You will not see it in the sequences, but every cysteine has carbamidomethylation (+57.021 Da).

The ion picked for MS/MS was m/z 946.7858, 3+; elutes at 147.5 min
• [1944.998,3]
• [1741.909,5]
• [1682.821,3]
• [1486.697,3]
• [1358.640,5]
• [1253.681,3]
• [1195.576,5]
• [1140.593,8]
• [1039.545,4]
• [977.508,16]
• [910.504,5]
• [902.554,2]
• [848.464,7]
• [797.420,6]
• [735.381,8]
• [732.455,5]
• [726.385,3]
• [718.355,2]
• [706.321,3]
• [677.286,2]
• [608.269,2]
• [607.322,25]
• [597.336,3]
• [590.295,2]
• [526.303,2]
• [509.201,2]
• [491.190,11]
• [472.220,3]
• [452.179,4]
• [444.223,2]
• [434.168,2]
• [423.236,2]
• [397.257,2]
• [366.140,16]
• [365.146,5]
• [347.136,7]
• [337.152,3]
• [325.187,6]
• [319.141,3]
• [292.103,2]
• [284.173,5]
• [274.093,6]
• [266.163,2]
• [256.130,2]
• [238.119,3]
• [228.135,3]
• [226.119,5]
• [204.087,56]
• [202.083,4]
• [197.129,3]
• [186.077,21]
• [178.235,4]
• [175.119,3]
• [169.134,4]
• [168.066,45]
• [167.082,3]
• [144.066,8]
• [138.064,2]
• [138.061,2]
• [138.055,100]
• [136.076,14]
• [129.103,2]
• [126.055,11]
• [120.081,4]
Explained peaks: immonium F = 120.081, y1-H2O+ = 129.103, HexNAc fragment = 138.055, HexNAc fragment = 144.066, HexNAc-2H2O = 168.066, HexNAc-H2O = 186.077, HexNAc = 204.087, b3+ = 228.135, y2-H2O+ = 266.163, y2+ = 284.173, internal GFN = 319.141, HexHexNAc = 366.140, y3+ = 397.257, b5-NH3+ = 472.220, y4+ = 526.303, y5+ = 597.336, y6+ = 726.385, y7+ = 797.420, y8+ = 910.504, y9+ = 1039.545, y10+ = 1140.593, y11+ = 1253.681, Y0+ = 1741.909, Y1+ = 1944.998
Peptide: GLGFNLTELAEAEIHK with an N-glycan of about 1095 Da, composition not settled, taking the precursor as the M+1 isotope peak, 90%
Neutral mass: 2837.336 Da

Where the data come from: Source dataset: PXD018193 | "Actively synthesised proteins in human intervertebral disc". In terms of species, the sample is from Homo sapiens. The sample: material: annulus fibrosus; clinical group: adolescent idiopathic scoliosis (young, non-degenerated); treatment: ex vivo explant culture with heavy arginine and lysine in hypoxia (1% oxygen); time: 7 days; medium: arginine- and lysine-free alpha-MEM with 10% dialysed FBS, Arg6 and Lys4. The protein sample was treated with trypsin for digestion. The spectra come from Orbitrap Fusion Lumos, and fragmentation was by HCD.